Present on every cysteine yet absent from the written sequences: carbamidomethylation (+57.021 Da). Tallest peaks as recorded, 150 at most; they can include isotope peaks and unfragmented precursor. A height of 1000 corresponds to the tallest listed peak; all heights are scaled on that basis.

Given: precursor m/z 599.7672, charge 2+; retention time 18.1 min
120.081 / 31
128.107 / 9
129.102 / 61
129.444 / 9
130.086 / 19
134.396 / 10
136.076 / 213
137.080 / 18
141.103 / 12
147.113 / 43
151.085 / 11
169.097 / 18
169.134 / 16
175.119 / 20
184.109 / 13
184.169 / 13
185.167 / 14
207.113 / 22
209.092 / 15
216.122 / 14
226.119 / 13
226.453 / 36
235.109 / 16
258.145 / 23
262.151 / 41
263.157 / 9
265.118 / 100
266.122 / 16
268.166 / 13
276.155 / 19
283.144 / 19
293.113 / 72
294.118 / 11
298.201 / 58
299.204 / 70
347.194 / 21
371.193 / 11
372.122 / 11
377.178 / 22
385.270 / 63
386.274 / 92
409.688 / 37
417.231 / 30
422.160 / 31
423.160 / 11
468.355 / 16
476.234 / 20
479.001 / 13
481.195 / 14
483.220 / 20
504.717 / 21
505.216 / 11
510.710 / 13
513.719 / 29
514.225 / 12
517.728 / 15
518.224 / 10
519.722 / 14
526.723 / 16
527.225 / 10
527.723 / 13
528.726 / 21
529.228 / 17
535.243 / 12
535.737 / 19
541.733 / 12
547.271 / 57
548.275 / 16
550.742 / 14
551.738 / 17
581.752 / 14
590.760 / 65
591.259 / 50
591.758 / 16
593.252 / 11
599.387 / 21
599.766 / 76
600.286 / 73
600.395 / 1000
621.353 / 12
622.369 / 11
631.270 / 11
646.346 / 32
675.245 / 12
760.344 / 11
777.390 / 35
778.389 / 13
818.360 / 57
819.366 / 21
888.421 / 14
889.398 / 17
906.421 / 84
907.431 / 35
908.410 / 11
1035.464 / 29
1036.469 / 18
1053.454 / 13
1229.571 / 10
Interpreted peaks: 147.113 (y1 +K), 276.155 (y2 +E), 347.194 (y3 +A), 476.234 (y4 +E), 547.271 (y5 +A), 646.346 (y6 +V), 777.390 (y7 +M), 906.421 (y8 +E), 1035.464 (y9 +E), 293.113 (b2 +YE), 422.160 (b3 +E), 129.102 (y1-H2O), 130.086 (y1-NH3), 258.145 (y2-H2O), 760.344 (y7-NH3), 888.421 (y8-H2O), 889.398 (y8-NH3), 265.118 (a2), 590.760 (precursor-H2O++), 599.766 (precursor++), 371.193 (VAEA internal), 136.076 (immonium Y), 137.080 (immonium Y isotope), 266.122 (a2 isotope), 294.118 (b2 isotope), 423.160 (b3 isotope), 548.275 (y5 isotope), 591.259 (precursor-H2O++ isotope), 591.758 (precursor-H2O++ 2nd isotope), 778.389 (y7 isotope), 907.431 (y8 isotope), 1036.469 (y9 isotope)
Proposed peptide: YEEMVAEAEK [99%]
Modifications: none | Molecular formula: C51H79N11O20S | Share of listed intensity explained: 35% | Bond coverage: 9 of 9 | Neutral mass: 1197.520 Da | Order taken from the database: none

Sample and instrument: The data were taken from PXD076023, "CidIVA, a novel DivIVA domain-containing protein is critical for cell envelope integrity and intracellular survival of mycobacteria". Conditions of this sample: organism: Mycobacterium smegmatis; material: cell lysate immunoprecipitate; treatment: anti-FLAG pull-down; time: 12 h growth. Proteins were digested with trypsin. Fragmentation was carried out by HCD, with orbitrap as the instrument.